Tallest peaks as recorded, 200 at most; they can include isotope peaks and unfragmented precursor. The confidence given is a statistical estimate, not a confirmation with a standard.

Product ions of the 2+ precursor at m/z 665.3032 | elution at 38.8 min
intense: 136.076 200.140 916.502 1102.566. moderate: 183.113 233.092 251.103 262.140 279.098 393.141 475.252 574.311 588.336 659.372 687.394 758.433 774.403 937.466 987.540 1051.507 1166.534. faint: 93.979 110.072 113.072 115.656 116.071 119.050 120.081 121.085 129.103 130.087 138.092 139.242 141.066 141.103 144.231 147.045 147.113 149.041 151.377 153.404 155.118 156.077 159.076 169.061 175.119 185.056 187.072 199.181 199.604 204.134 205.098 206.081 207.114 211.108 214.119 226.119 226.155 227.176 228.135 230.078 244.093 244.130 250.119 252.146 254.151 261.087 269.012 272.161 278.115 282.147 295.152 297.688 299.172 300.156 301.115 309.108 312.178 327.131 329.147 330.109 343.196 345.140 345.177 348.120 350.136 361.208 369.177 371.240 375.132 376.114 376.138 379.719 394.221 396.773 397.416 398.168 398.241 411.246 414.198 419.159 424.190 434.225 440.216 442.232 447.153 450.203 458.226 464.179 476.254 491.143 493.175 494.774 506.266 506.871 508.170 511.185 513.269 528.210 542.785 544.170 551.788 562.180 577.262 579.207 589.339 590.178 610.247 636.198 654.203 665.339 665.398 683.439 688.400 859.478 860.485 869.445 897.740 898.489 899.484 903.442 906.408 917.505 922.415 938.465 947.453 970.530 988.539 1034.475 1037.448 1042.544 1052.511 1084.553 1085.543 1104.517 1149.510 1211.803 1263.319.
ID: YDNYDAINVDK (high)
Molecular formula: C58H84N14O22; Monoisotopic mass: 1328.5885 Da; Stretches of unproven order: none
Peak labels: 129.103 = y1-H2O, 130.087 = y1-NH3, 136.076 = immonium Y, 147.113 = y1, 159.076 = internal DA-CO, 187.072 = internal DA, 200.140 = internal IN-CO, 214.119 = internal NV, 228.135 = internal IN, 230.078 = internal DN, 244.130 = y2-H2O, 250.119 = internal NY-CO, 251.103 = a2, 261.087 = b2-H2O, 262.140 = y2, 278.115 = internal NY, 279.098 = b2, 299.172 = internal AIN, 300.156 = internal DAI, 329.147 = internal NVD, 343.196 = y3-H2O, 350.136 = internal YDA, 361.208 = y3, 375.132 = b3-H2O, 376.114 = b3-NH3, 376.138 = b3-H2O 13C, 393.141 = b3, 398.241 = internal AINV, 414.198 = internal DAIN, 442.232 = internal INVD, 458.226 = y4-NH3, 464.179 = internal NYDA, 475.252 = y4, 476.254 = y4 13C, 508.170 = internal DNYD, 588.336 = y5, 589.339 = y5 13C, 654.203 = b5-NH3, 659.372 = y6, 774.403 = y7, 937.466 = y8, 938.465 = y8 13C, 1034.475 = y9-NH3, 1051.507 = y9, 1052.511 = y9 13C, 1149.510 = y10-NH3, 1166.534 = y10

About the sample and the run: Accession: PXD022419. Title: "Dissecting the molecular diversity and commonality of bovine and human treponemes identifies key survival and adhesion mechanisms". Recorded for this sample: organism: Treponema phagedenis; material: cell pellet. Peptides were generated by digestion with trypsin. Source instrument: Q Exactive.